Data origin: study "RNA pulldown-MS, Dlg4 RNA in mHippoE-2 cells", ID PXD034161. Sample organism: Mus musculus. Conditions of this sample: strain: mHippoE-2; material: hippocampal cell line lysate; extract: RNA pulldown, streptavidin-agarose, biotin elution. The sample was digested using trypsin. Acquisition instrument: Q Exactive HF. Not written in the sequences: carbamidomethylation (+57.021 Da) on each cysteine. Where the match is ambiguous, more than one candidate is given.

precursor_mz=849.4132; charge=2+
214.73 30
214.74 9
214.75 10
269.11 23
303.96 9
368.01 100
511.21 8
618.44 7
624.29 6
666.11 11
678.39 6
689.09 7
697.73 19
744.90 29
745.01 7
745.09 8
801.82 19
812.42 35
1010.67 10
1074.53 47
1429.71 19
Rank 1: MHNQIPQITCDGKR, probability 60%
Precursor neutral mass: 1696.812 Da
Peak assignments:
214.73 30 unassigned
214.74 9 unassigned
214.75 10 unassigned
269.11 23 b2
303.96 9 unassigned
368.01 100 unassigned
511.21 8 b4
618.44 7 unassigned
624.29 6 b5
666.11 11 unassigned
678.39 6 unassigned
689.09 7 unassigned
697.73 19 unassigned
744.90 29 unassigned
745.01 7 unassigned
745.09 8 unassigned
801.82 19 unassigned
812.42 35 unassigned
1010.67 10 unassigned
1074.53 47 y9
1429.71 19 y12